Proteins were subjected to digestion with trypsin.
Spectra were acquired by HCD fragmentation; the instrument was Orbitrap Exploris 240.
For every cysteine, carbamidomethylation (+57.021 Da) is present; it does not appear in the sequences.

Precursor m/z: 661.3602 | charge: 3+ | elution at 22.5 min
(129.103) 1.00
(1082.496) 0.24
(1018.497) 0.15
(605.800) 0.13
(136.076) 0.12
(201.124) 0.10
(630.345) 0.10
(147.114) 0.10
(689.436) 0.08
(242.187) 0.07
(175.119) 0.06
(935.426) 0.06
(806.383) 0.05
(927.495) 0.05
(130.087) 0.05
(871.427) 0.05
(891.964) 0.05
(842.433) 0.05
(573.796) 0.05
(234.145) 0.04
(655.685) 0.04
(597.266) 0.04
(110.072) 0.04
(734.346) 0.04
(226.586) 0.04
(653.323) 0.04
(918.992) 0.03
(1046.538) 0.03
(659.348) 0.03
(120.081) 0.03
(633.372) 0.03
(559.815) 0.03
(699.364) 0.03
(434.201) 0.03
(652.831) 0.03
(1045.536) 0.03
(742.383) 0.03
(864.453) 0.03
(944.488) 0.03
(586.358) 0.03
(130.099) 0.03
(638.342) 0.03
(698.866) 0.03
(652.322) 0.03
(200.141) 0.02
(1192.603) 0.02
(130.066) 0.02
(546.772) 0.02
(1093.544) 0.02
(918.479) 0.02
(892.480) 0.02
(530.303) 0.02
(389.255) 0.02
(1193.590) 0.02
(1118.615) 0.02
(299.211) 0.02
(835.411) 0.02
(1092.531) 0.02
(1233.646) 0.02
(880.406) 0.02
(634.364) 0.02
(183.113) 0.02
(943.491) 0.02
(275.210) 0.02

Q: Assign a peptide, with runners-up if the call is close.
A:
* KAVSTVYN(deam)GEDKPGFLKK (secure, 99%)

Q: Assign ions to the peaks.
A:
y1-H2O: 129.103
Y immonium: 136.076
y1: 147.114
y6: 689.436
y17++: 927.495
y1-NH3: 130.087
y16++: 891.964
y15++: 842.433
precursor-NH3+++: 655.685
F immonium: 120.081
y10++: 559.815
y12++ isotope: 699.364
b8: 864.453
b6: 586.358
y12++: 698.866
b2: 200.141
b17++: 918.479
int FLK: 389.255
y10: 1118.615
b3: 299.211
y11: 1233.646
b2-NH3: 183.113
y2: 275.210

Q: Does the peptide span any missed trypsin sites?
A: Yes, 2: after K1 and K17.

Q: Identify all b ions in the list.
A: b2, b3, b6, b8 and b17.

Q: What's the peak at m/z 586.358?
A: The ion observed at m/z 586.358 is b6. It represents the first 6 residues (KAVSTV), charge 1+.

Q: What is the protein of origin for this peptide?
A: Rhodanese-like domain-containing protein 4, chloroplastic (STR4, Q9M158), residues 173 to 190; it is shared, with other genes numbering 4.